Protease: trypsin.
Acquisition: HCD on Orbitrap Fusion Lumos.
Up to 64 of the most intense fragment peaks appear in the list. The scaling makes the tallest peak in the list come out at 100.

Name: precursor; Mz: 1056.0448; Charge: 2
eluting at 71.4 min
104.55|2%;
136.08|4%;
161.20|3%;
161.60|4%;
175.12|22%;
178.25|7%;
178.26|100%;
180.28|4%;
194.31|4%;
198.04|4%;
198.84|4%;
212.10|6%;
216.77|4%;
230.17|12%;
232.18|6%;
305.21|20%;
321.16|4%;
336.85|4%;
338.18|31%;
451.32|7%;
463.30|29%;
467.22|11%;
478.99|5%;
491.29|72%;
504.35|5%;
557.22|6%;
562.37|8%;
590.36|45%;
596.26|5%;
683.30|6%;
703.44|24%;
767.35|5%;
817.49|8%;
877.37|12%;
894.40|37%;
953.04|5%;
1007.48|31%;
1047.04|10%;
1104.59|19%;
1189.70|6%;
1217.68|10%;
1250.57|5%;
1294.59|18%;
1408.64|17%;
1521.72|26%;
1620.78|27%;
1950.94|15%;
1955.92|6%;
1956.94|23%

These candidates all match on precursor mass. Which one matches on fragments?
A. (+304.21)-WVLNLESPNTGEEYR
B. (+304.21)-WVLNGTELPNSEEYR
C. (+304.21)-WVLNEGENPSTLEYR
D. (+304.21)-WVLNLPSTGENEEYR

Final answer: B, (+304.21)-WVLNGTELPNSEEYR.

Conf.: 0.99
Peak labels: 136.08 -> immonium Y, 175.12 -> y1, 212.10 -> int(PN), 305.21 -> cleaved tag, 321.16 -> y2-NH3, 338.18 -> y2, 463.30 -> a1, 467.22 -> y3, 491.29 -> b1, 557.22 -> int(PNSEE), 562.37 -> a2, 590.36 -> b2, 596.26 -> y4, 683.30 -> y5, 703.44 -> b3, 817.49 -> b4, 877.37 -> y7-NH3, 894.40 -> y7, 1007.48 -> y8, 1047.04 -> p-H2O^2+, 1104.59 -> b7, 1217.68 -> b8, 1294.59 -> y11, 1408.64 -> y12, 1521.72 -> y13, 1620.78 -> y14